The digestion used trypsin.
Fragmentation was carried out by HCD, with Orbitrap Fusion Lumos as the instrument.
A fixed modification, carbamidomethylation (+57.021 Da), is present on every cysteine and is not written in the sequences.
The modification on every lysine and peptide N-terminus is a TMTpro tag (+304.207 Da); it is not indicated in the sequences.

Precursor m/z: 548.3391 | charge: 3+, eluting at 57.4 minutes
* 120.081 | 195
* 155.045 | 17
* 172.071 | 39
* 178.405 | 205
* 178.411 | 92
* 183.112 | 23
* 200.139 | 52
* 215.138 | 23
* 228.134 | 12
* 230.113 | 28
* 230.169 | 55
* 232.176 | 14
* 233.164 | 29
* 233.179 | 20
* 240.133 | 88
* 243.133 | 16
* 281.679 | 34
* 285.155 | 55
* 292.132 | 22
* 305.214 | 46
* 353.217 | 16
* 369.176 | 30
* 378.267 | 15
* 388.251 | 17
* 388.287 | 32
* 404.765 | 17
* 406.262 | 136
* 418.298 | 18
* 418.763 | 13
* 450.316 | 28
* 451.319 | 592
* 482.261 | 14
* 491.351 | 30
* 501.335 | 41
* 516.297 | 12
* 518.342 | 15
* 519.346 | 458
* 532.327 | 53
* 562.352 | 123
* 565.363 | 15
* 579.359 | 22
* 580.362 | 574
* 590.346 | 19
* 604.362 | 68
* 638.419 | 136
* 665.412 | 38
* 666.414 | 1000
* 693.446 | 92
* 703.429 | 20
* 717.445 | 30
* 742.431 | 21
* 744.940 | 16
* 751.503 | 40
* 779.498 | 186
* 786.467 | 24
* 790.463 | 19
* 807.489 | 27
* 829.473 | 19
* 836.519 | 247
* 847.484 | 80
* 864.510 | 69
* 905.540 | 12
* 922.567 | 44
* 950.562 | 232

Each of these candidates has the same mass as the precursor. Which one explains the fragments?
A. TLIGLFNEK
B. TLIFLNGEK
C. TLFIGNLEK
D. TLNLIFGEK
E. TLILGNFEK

C fits best. b and y ions matched: 4 for A, 6 for B, 11 for C, 4 for D and 4 for E.

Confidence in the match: high, 99%
Annotation: 120.08 [F immonium] | 172.07 [internal-GN] | 200.14 [internal-NL-CO] | 215.14 [internal-LE-CO] | 228.13 [internal-NL] | 243.13 [internal-LE] | 281.68 [y2-H2O++] | 285.16 [internal-IGN] | 305.21 [whole tag] | 378.27 [a1+] | 406.26 [b1+] | 451.32 [y1+] | 491.35 [a2+] | 501.34 [b2-H2O+] | 519.35 [b2+] | 562.35 [y2-H2O+] | 580.36 [y2+] | 638.42 [a3+] | 666.41 [b3+] | 693.45 [y3+] | 751.50 [a4+] | 779.50 [b4+] | 790.46 [y4-NH3+] | 807.49 [y4+] | 836.52 [b5+] | 847.48 [y5-NH3+] | 864.51 [y5+] | 922.57 [a6+] | 950.56 [b6+]